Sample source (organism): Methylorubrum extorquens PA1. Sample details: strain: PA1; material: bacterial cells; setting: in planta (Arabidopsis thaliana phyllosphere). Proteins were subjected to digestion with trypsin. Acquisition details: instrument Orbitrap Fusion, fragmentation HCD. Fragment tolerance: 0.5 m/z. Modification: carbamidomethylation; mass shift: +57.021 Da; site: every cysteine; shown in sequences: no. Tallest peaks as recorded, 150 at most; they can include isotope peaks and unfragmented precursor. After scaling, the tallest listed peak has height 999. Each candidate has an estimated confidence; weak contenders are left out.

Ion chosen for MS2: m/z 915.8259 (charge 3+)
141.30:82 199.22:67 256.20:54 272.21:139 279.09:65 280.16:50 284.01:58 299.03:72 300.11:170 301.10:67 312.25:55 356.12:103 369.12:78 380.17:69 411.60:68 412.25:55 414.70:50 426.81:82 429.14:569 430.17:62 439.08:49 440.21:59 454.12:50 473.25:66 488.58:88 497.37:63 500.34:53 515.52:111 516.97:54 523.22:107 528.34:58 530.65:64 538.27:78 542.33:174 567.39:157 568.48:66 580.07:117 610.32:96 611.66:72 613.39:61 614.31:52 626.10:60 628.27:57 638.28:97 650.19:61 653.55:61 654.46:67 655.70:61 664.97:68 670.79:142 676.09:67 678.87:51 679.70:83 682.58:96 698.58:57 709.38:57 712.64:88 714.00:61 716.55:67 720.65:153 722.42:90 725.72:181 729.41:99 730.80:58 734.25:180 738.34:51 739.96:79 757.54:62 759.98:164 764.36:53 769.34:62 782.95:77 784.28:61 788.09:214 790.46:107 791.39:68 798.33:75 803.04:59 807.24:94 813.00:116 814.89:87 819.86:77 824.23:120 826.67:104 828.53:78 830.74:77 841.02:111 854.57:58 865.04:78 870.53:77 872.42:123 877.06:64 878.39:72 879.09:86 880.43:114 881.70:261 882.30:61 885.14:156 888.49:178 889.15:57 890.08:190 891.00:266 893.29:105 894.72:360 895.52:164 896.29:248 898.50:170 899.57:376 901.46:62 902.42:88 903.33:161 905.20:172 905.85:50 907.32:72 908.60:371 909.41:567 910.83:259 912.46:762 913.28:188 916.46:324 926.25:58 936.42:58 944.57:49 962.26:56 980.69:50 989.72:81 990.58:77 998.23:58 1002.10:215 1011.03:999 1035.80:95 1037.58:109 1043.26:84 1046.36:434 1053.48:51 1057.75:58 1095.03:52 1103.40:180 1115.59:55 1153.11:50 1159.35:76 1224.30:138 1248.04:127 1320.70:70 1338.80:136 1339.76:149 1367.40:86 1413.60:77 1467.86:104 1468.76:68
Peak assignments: 989.72 [y9] | 1338.80 [y12 +PDH] | 1467.86 [y13 +E] | 734.25 [y13^2+] | 826.67 [y15^2+ +AL] | 891.00 [y16^2+ +E] | 1011.03 [y19^2+ +PAA] | 1046.36 [y20^2+ +A] | 1159.35 [y22^2+ +LL] | 300.11 [b2 +IW] | 429.14 [b3 +E] | 542.33 [b4 +L] | 894.72 [b8] | 879.09 [b16^2+] | 272.21 [a2] | 430.17 [b3 isotope] | 1468.76 [y13 isotope]
Best candidate: IWELLAPAAEALEPDHPLAASVLYR
Certainty: 0.99
Theoretical neutral mass: 2744.4538 Da
Share of listed intensity explained: 22%
Cleavages seen: 11 of 24
Measured neutral mass: 2744.456 Da
Residues whose order the peaks leave open: I1-W2, P7-A8, A11-L12, P14-H16, P17-R25